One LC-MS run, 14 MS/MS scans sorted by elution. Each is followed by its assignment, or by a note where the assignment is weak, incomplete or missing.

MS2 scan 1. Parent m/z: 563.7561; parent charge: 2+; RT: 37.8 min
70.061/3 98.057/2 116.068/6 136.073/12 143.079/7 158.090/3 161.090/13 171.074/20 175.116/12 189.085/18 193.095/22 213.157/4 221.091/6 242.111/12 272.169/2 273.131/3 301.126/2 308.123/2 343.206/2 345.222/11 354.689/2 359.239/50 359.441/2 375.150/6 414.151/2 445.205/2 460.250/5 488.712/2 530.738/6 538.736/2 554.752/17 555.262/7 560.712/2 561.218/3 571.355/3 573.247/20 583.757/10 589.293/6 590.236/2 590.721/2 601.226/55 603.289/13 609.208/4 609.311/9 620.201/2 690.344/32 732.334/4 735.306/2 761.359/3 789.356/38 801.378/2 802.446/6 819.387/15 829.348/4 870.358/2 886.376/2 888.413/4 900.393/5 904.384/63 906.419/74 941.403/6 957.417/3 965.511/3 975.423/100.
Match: GYSETEDGLR [almost certain, 99%]
Formula: C46H71N13O20
Mass error: +3.4 ppm
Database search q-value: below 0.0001
Fragment annotation:
- imm. Y, 136.073
- y1-NH3, 158.090
- y1, 175.116
- a2, 193.095
- b2, 221.091
- b3, 308.123
- y3, 345.222
- y8-NH3^2+, 445.205
- y4, 460.250
- precursor-H2O^2+, 554.752
- y5, 589.293
- y6, 690.344
- y7-H2O, 801.378
- y7, 819.387
- y8-H2O, 888.413
- y8, 906.419

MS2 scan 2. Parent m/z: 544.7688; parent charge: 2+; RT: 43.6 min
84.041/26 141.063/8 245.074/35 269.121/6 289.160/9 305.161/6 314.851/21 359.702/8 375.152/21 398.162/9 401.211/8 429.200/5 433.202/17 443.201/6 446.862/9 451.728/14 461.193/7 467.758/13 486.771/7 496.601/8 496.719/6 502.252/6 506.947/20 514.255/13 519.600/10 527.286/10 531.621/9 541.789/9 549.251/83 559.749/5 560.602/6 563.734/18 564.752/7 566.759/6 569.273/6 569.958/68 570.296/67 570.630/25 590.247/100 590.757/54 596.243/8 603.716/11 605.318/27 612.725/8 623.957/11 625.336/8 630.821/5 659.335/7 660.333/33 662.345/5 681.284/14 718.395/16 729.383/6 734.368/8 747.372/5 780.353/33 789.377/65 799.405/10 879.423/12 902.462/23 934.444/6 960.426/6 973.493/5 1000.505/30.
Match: GEIEELENR [highly likely, 90%]
Formula: C44H73N13O19
Mass error: +7.8 ppm
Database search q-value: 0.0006
Fragment annotation:
- y2, 289.160
- b4, 429.200
- y5, 660.333
- y6, 789.377
- y7, 902.462

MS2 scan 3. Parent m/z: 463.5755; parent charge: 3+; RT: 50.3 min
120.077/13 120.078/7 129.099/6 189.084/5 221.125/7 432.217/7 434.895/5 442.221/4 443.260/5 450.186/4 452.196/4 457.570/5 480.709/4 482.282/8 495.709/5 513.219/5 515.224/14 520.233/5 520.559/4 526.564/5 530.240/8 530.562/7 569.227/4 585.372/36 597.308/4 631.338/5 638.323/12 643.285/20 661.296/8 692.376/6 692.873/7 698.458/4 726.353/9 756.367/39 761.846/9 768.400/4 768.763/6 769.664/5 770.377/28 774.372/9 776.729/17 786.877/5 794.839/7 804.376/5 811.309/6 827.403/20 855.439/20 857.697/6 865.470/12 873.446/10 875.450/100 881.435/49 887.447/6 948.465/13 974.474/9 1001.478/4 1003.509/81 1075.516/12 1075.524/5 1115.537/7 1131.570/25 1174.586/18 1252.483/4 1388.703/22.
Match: LTVTFTEDGHIR [highly likely, 90%]
Formula: C61H97N17O20
Mass error: -3.5 ppm
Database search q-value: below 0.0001
Fragment annotation:
- imm. F, 120.078
- precursor-H2O^3+, 457.570
- y4, 482.282
- y5, 597.308
- y11^2+, 638.323
- y6, 726.353
- y7, 827.403
- y8, 974.474
- y9, 1075.516
- y10, 1174.586

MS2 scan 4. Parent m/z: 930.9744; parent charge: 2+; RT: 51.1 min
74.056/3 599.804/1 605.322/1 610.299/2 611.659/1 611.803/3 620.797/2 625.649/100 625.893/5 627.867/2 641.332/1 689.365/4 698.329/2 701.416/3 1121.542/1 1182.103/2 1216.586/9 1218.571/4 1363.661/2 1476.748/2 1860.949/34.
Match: VGEVIIEIDDGSKTEEK [about even, 60%]
Fragment annotation:
- y10, 1121.542
- y12, 1363.661
- y13, 1476.748
- precursor, 1860.949

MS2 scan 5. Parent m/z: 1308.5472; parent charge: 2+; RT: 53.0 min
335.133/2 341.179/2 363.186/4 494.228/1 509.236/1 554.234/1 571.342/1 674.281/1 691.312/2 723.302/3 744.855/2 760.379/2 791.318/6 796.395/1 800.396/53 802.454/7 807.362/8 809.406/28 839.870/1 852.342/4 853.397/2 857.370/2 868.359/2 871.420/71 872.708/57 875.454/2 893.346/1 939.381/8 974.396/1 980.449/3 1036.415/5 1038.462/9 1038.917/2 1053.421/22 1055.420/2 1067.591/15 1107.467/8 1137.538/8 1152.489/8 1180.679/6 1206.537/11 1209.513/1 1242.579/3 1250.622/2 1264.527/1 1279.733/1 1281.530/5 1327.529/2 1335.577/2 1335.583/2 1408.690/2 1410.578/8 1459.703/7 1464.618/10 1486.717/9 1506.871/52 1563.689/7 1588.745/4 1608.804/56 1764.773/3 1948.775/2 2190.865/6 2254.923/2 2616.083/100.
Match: YGNLNESEEAVEEVNSENDMSEK [almost certain, 99%]
Formula: C105H162N28O48S
Mass error: -0.7 ppm
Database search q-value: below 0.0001
Fragment annotation:
- b3, 335.133
- y3, 363.186
- y4, 494.228
- b6-NH3, 674.281
- b6, 691.312
- y6, 723.302
- y7, 852.342
- y8, 939.381
- b9, 1036.415
- y9, 1053.421
- b10, 1107.467
- y10, 1152.489
- b11, 1206.537
- y11, 1281.530
- b12, 1335.577
- y12, 1410.578
- b13, 1464.618
- b14, 1563.689
- b16, 1764.773

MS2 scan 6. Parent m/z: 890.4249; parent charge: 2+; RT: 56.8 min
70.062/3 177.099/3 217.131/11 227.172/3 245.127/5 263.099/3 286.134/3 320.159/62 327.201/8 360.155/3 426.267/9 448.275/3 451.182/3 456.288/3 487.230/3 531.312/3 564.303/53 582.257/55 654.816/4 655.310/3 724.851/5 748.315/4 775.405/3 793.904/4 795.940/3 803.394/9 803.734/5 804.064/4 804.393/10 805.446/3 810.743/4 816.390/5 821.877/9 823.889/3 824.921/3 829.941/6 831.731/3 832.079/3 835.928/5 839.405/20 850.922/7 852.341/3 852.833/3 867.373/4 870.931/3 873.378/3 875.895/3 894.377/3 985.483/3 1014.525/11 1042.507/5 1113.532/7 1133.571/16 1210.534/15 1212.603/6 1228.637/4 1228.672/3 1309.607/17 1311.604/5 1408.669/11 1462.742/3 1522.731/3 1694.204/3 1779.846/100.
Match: DDYSATITPEDGNLLR [highly likely, 90%]
Formula: C75H118N20O30
Mass error: +1.7 ppm
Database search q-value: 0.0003
Fragment annotation:
- imm. P, 70.062
- y10^2+, 564.303
- b7-H2O, 748.315
- y14^2+, 775.405
- y15-H2O^2+, 823.889
- b8, 867.373
- y9, 1014.525
- y11, 1228.637
- precursor, 1779.846

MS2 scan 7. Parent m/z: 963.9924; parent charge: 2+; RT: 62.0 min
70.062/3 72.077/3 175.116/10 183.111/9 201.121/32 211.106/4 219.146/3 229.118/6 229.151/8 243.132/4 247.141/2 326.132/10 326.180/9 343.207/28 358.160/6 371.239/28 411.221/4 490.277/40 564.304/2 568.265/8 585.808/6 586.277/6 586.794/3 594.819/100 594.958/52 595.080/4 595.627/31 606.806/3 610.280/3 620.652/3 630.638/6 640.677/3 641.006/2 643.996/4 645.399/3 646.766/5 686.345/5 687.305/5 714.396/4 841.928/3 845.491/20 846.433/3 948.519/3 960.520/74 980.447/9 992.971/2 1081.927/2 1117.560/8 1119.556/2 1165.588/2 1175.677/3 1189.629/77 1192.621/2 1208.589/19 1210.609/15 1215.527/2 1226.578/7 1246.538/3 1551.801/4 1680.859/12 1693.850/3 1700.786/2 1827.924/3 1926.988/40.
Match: VFESLDEPIHLVEQGSK [highly likely, 90%]
Formula: C86H135N21O29
Mass error: -1.7 ppm
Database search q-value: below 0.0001
Fragment annotation:
- imm. P, 70.062
- a2, 219.146
- b2, 247.141
- y14, 1551.801
- y15, 1680.859
- b15, 1693.850
- y16, 1827.924
- precursor, 1926.988

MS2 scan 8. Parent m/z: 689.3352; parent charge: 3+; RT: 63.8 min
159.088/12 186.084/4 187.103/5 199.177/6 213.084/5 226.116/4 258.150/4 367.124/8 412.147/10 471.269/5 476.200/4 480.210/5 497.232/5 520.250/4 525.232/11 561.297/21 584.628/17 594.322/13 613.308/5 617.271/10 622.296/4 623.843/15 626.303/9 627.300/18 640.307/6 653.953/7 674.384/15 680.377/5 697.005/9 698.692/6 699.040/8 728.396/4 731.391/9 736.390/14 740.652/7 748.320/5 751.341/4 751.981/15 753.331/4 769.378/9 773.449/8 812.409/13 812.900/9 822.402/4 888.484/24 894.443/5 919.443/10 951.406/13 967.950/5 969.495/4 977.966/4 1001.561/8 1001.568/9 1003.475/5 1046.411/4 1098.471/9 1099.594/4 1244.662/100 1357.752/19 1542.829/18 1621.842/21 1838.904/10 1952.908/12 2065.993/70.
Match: LDDVSEDRELYPGWMIK [highly likely, 90%]
Formula: C92H140N22O30S
Mass error: +0.5 ppm
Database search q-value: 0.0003
Fragment annotation:
- y6, 731.391
- y15^2+, 919.443
- y16-H2O^2+, 967.950
- y16, 1952.908
- precursor, 2065.993

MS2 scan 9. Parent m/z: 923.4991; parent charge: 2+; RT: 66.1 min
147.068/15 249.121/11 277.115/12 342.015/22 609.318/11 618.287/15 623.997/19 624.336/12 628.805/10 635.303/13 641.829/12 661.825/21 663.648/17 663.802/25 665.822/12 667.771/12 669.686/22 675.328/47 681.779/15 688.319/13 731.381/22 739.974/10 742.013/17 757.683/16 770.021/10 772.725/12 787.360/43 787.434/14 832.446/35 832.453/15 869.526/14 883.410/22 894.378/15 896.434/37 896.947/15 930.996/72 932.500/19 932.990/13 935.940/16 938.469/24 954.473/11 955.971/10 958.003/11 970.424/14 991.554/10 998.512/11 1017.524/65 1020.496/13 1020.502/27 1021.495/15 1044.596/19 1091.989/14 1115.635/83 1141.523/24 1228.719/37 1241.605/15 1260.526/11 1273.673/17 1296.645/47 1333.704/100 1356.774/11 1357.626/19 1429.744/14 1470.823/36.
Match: EFVGGQIALVTTLDSPAK [highly likely, 90%]
Formula: C83H136N20O27
Mass error: -2.6 ppm
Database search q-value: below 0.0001
Fragment annotation:
- a2, 249.121
- b2, 277.115
- b6, 618.287
- b7, 731.381
- y8, 832.446
- y10, 1044.596
- y11, 1115.635
- y12, 1228.719
- y13, 1356.774
- y15, 1470.823

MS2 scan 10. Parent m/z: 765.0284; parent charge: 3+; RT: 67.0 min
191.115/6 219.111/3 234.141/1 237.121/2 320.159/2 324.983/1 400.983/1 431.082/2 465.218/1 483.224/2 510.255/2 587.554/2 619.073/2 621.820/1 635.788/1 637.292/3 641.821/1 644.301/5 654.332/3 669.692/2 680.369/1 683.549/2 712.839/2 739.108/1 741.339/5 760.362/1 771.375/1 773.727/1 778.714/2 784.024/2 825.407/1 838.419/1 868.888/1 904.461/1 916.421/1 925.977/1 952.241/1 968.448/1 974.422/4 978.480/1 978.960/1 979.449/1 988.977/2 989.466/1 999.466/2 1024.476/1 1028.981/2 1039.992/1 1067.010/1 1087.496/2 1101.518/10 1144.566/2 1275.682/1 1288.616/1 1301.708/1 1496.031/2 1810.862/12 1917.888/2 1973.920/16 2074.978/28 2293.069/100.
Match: AFTYGETVHSLIDYGEFESK [highly likely, 90%]
Formula: C105H149N23O35
Mass error: +2.1 ppm
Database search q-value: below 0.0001
Fragment annotation:
- a2, 191.115
- b2, 219.111
- y2, 234.141
- b3, 320.159
- b4-H2O, 465.218
- b4, 483.224
- y4, 510.255
- y11-NH3^2+, 635.788
- y11^2+, 644.301
- y12^2+, 712.839
- y15-NH3^2+, 868.888
- y8, 974.422
- y17-NH3^2+, 978.960
- y18-H2O^2+, 1028.981
- y9, 1087.496
- y16, 1810.862
- y17, 1973.920
- y18, 2074.978
- precursor, 2293.069

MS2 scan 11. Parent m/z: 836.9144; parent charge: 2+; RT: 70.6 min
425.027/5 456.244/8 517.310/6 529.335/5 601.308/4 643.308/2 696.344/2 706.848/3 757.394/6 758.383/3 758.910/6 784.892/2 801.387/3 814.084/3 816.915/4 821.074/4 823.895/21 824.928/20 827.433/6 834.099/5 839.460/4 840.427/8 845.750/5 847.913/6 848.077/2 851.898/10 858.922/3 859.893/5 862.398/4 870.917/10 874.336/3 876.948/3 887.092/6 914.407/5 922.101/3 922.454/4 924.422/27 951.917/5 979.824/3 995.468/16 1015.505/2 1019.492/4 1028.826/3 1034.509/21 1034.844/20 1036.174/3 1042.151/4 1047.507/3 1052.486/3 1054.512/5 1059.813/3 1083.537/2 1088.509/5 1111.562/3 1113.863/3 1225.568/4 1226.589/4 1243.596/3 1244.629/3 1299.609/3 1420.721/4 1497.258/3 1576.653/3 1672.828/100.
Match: FHLMNPVETTEIEL [about even, 60%]
Fragment annotation:
- b5, 643.308
- b12^2+, 706.848
- b9-NH3, 1052.486
- b11, 1299.609
- precursor, 1672.828

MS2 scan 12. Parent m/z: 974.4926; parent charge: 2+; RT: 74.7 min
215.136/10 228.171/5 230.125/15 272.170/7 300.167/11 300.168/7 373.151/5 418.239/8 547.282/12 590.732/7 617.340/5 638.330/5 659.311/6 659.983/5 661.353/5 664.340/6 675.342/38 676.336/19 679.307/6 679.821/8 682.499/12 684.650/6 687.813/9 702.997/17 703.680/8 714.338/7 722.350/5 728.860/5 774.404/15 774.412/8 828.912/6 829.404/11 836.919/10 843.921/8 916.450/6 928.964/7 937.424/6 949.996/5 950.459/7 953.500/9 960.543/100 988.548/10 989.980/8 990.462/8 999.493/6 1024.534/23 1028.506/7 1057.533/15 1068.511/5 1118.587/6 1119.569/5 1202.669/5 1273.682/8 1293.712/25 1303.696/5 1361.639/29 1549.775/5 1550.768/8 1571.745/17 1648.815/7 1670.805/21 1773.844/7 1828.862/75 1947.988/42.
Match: IWVDMDSLTLVQEAATR [highly likely, 90%]
Formula: C85H138N22O28S
Mass error: -3.3 ppm
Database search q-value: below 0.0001
Fragment annotation:
- b2, 300.168
- y4, 418.239
- y5, 547.282
- y6, 675.342
- y7, 774.412
- y9, 988.548
- y12, 1303.696
- y14, 1549.775
- y14 isotope, 1550.768
- y15, 1648.815
- b16, 1773.844
- precursor, 1947.988

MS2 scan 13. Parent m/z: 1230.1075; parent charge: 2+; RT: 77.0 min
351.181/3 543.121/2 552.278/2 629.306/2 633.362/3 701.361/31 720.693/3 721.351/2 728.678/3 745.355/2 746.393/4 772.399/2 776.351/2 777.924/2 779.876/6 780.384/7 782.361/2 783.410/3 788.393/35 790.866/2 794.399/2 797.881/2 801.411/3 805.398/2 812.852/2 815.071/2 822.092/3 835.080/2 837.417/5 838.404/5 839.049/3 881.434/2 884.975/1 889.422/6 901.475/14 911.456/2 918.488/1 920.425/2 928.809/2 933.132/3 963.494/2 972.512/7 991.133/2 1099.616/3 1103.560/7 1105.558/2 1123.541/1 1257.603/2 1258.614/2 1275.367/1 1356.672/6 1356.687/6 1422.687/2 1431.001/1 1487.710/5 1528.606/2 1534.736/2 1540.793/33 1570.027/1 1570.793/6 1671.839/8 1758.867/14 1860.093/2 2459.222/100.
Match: FSSPELDLPVDGVMALSPDLNSR [highly likely, 90%]
Formula: C107H171N27O37S
Mass error: -1.8 ppm
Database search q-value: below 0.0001
Fragment annotation:
- y6, 701.361
- b7, 776.351
- y7, 788.393
- y8, 901.475
- y9, 972.512
- y10, 1103.560
- b12, 1257.603
- b12 isotope, 1258.614
- b13, 1356.672
- b14, 1487.710
- y15, 1570.793
- b16, 1671.839
- b17, 1758.867
- precursor, 2459.222

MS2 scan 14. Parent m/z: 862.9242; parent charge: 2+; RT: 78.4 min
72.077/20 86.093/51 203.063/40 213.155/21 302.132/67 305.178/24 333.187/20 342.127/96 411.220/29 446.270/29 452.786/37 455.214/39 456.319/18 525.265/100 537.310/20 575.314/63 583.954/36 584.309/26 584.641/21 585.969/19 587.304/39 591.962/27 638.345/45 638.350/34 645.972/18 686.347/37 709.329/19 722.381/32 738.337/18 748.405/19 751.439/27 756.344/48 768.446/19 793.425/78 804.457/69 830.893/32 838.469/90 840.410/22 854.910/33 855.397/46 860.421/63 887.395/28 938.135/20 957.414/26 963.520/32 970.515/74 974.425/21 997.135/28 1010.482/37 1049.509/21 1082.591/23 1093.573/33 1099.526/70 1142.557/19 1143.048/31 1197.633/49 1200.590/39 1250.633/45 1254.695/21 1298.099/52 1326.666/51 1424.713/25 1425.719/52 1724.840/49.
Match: SDVPEDLMSLINTYK [almost certain, 99%]
Formula: C75H121N17O27S
Mass error: -0.0 ppm
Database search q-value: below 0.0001
Fragment annotation:
- b2, 203.063
- b3, 302.132
- y3, 411.220
- internal PEDL, 455.214
- y4, 525.265
- y5, 638.350
- b7-H2O, 738.337
- y6, 751.439
- b7, 756.344
- y7, 838.469
- b8, 887.395
- b9, 974.425
- y9, 1082.591
- y10, 1197.633
- b11, 1200.590
- y11, 1326.666
- precursor, 1724.840

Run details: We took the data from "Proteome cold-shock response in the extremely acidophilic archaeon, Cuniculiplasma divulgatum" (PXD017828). The sample was prepared from Cuniculiplasma divulgatum. The study asks how the acidophilic archaeon Cuniculiplasma divulgatum responds to a short cold shock. Triplicate exponential cultures grown at 37 °C were split; one half was placed at 0 °C for 3 h while the other half stayed at 37 °C, and intracellular proteomes were compared by label-free quantification. Conditions of this sample: strain: S5 (JCM 30642T); material: cells; medium: modified DSMZ medium 88. The digesting enzyme was trypsin.